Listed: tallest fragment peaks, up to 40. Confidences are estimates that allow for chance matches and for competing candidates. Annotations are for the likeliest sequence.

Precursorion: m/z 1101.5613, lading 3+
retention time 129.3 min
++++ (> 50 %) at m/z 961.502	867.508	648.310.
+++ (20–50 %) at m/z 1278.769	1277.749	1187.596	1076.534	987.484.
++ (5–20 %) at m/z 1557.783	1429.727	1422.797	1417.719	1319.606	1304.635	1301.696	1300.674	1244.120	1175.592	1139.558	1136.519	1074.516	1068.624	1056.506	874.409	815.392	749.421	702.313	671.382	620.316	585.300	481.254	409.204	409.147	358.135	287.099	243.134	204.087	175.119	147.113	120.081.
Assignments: 147.11 is y1 | 749.42 is y6 | 961.50 is y8 | 481.25 is y8^2 | 1076.53 is y9 | 1175.59 is y10 | 1304.64 is y11 | 1417.72 is y12 | 648.31 is b5 | 874.41 is b7 | 987.48 is b8 | 1074.52 is b9 | 1187.60 is b10 | 1300.67 is b11 | 1429.73 is b12 | 1557.78 is b13 | 1056.51 is b9-18 | 585.30 is b10-18^2 | 1319.61 is b23-17^2 | 620.32 is a5 | 243.13 is int EI | 358.14 is int QND | 702.31 is int PDTKEM
Best candidate: RDNYVPEISLLEQNDVIEVDPDTKEMLK
Match confidence: 90%
Modifications: none; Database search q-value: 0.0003; From protein: Small ribosomal subunit protein eS17 (DPMN_113043, A0A9D4QQB1); Order not shown by the fragments: R1-V5, P6-E7, N14-V16, P21-D22, T23-L27

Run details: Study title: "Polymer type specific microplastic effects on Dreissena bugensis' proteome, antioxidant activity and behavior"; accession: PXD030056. The sample comes from Dreissena rostriformis bugensis. Sample details: material: digestive gland. Peptides were generated by digestion with trypsin. Acquisition instrument: Q Exactive HF-X.